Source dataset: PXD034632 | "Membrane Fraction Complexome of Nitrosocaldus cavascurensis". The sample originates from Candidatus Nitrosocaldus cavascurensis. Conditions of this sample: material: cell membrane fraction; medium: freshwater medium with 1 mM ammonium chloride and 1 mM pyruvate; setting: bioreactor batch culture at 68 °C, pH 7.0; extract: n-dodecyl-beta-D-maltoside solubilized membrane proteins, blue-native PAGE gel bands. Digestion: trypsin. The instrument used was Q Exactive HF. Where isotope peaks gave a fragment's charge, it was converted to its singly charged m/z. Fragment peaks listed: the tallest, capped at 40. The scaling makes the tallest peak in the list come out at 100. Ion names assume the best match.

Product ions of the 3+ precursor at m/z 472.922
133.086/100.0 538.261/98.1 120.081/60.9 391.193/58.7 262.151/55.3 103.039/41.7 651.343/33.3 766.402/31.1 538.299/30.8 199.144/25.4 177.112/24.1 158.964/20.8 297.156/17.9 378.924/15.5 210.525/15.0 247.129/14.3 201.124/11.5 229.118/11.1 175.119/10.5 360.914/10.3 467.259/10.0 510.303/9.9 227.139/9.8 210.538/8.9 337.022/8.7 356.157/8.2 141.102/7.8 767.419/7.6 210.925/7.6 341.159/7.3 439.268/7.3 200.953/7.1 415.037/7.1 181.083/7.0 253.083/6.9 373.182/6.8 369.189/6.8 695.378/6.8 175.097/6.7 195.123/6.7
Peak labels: 175.12 -> y1, 262.15 -> y2, 391.19 -> y3, 538.26 -> y4, 651.34 -> y5, 538.30 -> b6, 766.40 -> b8, 373.18 -> y3-18, 141.10 -> a2, 510.30 -> a6, 201.12 -> int. ID-28, 229.12 -> int. ID, 297.16 -> int. PAQ, 467.26 -> int. PAQGL, 120.08 -> F immonium
Hits: {"APAQGLIDLFESR": "near certain"}
Backbone bonds with an ion: 6 of 12
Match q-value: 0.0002
Protein match: Uncharacterized protein (NCAV_0607, A0A2K5AQ86)
Location: 191-203
Taxon: Candidatus Nitrosocaldus
Neutral mass: 1415.744 Da
Order not fixed by the main ion series: A1-L6, I7-D8